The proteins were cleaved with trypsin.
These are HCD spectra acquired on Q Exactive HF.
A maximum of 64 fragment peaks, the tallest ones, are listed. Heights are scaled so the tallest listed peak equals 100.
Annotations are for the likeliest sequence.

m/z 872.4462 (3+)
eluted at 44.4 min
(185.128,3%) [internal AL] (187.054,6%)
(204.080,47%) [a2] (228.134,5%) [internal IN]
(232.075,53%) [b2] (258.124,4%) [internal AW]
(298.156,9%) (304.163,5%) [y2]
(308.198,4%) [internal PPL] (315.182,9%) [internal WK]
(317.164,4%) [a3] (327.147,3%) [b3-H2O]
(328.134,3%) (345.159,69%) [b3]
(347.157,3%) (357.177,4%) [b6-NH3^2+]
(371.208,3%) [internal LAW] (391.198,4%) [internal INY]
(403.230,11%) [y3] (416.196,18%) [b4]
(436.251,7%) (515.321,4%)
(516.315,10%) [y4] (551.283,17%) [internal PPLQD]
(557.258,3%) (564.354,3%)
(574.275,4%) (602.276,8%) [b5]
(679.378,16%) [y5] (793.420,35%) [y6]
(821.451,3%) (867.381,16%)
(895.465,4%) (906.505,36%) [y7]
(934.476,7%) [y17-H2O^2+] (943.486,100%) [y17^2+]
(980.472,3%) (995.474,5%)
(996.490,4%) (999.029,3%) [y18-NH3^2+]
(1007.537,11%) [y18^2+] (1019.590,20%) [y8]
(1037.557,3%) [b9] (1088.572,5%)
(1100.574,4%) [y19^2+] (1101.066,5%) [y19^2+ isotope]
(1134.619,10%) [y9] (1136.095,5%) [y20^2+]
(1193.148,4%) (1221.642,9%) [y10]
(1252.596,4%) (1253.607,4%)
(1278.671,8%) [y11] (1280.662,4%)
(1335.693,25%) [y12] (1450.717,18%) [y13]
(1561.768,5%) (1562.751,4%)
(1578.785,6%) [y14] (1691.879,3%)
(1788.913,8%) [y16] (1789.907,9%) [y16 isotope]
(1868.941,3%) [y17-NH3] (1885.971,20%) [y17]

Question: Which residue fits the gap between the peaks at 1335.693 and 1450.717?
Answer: The interval measures 115.024 and matches aspartate (D), residue mass 115.027.

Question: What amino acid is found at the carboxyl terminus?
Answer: Arginine, symbol R.

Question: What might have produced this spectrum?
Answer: C[Carbamidomethyl]ALAWKPPLQDGGSDIINYIVER [confident]

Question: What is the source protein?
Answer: Titin (A0A480SN35), residues 17429 to 17451 (other genes whose proteins hold it: 19).

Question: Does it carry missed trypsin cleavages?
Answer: No.

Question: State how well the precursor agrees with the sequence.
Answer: We calculate m/z 872.4477, so the error is -1.8 ppm.

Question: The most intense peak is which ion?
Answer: The ion at m/z 943.486 is y17^2+, corresponding to the last 17 residues (PPLQDGGSDIINYIVER), charge 2+.